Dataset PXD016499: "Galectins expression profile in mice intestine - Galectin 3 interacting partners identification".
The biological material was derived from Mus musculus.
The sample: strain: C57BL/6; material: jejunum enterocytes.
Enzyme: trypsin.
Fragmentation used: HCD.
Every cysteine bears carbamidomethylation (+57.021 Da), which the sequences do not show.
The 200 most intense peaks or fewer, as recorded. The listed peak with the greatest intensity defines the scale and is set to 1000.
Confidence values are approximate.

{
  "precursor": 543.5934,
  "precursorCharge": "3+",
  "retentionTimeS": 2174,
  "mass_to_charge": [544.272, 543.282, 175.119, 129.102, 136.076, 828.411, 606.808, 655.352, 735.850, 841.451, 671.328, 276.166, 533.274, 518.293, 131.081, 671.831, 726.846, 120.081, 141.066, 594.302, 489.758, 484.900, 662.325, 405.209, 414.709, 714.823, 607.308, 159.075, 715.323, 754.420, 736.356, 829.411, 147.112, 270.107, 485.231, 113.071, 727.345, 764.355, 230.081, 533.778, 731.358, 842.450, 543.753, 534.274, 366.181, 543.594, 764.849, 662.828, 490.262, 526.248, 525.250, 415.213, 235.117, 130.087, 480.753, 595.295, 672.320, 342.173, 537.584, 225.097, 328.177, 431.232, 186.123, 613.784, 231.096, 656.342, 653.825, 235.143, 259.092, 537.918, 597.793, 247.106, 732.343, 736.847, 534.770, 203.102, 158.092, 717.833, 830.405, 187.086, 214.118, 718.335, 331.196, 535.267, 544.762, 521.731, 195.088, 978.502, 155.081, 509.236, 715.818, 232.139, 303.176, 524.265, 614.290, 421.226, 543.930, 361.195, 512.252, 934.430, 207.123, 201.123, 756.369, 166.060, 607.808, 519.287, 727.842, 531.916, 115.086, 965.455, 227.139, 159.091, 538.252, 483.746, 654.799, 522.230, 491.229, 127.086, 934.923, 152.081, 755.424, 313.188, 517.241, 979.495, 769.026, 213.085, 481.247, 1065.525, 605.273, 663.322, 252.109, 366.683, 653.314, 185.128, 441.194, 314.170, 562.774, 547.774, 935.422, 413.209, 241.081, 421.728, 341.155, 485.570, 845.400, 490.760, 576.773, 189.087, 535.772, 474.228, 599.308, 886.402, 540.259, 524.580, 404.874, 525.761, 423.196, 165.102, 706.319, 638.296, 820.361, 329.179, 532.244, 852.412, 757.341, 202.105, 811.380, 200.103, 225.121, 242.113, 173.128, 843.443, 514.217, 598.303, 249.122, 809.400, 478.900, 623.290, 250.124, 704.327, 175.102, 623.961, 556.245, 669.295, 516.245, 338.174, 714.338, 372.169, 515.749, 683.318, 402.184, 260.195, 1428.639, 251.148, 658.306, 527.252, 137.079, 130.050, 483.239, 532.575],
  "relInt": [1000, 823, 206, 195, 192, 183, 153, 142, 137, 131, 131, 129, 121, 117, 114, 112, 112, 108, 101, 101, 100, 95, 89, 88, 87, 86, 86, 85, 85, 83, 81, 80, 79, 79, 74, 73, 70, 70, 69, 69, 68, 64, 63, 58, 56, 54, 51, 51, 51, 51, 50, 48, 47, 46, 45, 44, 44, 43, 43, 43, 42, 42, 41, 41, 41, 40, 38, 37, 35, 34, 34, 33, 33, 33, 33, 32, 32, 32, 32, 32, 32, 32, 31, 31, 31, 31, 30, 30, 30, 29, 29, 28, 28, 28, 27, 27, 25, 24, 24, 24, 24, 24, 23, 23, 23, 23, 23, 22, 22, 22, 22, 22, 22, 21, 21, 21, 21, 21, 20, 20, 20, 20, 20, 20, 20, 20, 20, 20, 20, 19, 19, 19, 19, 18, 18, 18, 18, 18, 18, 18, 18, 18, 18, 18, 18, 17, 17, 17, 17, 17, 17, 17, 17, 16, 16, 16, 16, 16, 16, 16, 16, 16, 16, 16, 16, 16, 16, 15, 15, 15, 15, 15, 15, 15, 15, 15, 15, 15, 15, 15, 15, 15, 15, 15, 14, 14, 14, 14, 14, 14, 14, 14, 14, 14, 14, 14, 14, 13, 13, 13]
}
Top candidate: GTEEFSHSVHIETR, probability 0.99
Mods: none
Molecular formula: C69H105N21O25
Calculated monoisotopic mass: 1627.7590 Da
Mass error: -0.4 ppm
Explained intensity: 35%
Bonds covered: 12 of 13
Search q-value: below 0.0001
Observed mass: 1627.758 Da
Residues the ladder does not order: G1-T2
Ions assigned:
mz,ion
175.119,y1+
276.166,y2+
405.209,y3+
518.293,y4+
655.352,y5+
328.177,y5++
754.420,y6+
841.451,y7+
421.226,y7++
978.502,y8+
489.758,y8++
533.274,y9++
606.808,y10++
671.328,y11++
735.850,y12++
159.075,b2+
556.245,b10++
158.092,y1-NH3+
480.753,y8-H2O++
481.247,y8-NH3++
524.265,y9-H2O++
662.325,y11-H2O++
726.846,y12-H2O++
141.066,b2-H2O+
270.107,b3-H2O+
131.081,a2+
537.584,precursor-H2O+++
543.594,precursor+++
203.102,int(TE-CO)
213.085,int(TE-H2O)
225.097,int(SH)
231.096,int(TE)
241.081,int(EE-H2O)
251.148,int(HI)
259.092,int(EE)
372.169,int(FSH)
120.081,immonium F
421.728,y7++ M+1
490.262,y8++ M+1
490.760,y8++ M+2
533.778,y9++ M+1
537.918,precursor-H2O+++ M+1
538.252,precursor-H2O+++ M+2
543.930,precursor+++ M+1
607.308,y10++ M+1
607.808,y10++ M+2
662.828,y11-H2O++ M+1
671.831,y11++ M+1
727.345,y12-H2O++ M+1
727.842,y12-H2O++ M+2
736.356,y12++ M+1
755.424,y6+ M+1
842.450,y7+ M+1